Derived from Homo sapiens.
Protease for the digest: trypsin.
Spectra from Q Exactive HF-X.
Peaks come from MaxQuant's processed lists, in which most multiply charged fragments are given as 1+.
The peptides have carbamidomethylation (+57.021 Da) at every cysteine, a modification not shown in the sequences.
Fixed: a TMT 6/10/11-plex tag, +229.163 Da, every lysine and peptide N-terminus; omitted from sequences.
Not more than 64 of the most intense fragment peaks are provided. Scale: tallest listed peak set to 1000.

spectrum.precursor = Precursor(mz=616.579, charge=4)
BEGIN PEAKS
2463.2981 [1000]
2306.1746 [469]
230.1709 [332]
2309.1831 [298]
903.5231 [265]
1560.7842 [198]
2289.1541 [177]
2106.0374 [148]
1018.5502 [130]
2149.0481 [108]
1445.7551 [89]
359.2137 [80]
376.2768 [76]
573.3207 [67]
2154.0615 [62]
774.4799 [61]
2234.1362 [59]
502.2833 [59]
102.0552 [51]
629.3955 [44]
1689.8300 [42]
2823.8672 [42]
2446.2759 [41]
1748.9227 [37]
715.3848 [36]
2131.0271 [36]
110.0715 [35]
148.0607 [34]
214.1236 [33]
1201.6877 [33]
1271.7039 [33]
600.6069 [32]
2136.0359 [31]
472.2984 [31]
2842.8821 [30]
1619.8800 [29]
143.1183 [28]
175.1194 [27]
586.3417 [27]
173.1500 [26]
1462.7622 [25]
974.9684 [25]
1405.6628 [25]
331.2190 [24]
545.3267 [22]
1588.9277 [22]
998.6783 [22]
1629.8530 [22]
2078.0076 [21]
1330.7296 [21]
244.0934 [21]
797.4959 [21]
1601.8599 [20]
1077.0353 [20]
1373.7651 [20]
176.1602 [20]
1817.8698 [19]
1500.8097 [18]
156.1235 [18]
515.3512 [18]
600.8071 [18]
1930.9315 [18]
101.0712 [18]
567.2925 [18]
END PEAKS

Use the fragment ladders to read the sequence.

The neutral mass of the precursor (m/z 616.579, 4+) is 2462.287 Da.

y ions read from the C-terminal end; the starting point is water plus a proton (19.018):
y1 376.2768: +357.2590 = K(+229.16)
y ion 774.4799: +398.2031 = an unassigned stretch
y ion 903.5231: +129.0432 = E
y ion 1018.5502: +115.0271 = D
y ion 1619.8800: +601.3298 = an unassigned stretch
y ion 1748.9227: +129.0427 = E
End of the y ladder to MH+: 714.37 = an unassigned stretch

The b-ion series, read from the N-terminus, with a start of 1.007 (one proton):
b1 359.2137: +358.2064 = E with the terminal +229.16
b2 472.2984: +113.0847 = L/I
b3 586.3417: +114.0433 = N
b4 715.3848: +129.0431 = E
b6 1201.6877: +486.3029 = tentatively E + K(+229.16), order unknown
b7 1330.7296: +129.0419 = E
b8 1445.7551: +115.0255 = D
b9 1560.7842: +115.0291 = D
b10 1689.8300: +129.0458 = E
b11 1817.8698: +128.0398 = Q
Step from the last b ion to MH+ less water: 627.41 = an unassigned stretch

Given the precursor mass, the b ion at 1201.6877 and the y ion at 1619.8800 break bonds that are 357.27 apart: K(+229.16)
Given the precursor mass, the b ion at 1817.8698 and the y ion at 376.2768 break bonds that are 270.15 apart: tentatively N + R, order unknown

Partial sequence: ELNEEKEDDEQ<270.15>K. Mass does not tell L from I, so L stands for either.

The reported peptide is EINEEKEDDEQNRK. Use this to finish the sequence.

The gap of 270.15 is NR, calculated 270.144.
Total: 2462.286 Da calculated, 2462.287 Da from the precursor.

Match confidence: high
Fragment assignments: 376.2768 (y1), 774.4799 (y4), 903.5231 (y5), 1018.5502 (y6), 567.2925 (y7^2), 1619.8800 (y9), 1748.9227 (y10), 359.2137 (b1), 472.2984 (b2), 586.3417 (b3), 715.3848 (b4), 1201.6877 (b6), 1330.7296 (b7), 1445.7551 (b8), 1560.7842 (b9), 1689.8300 (b10), 1817.8698 (b11), 515.3512 (y2-NH3), 629.3955 (y3-NH3), 1601.8599 (y9-H2O), 331.2190 (a1), 2463.2981 (p), 101.0712 (imm. Q), 102.0552 (imm. E), 230.1709 (cleaved tag)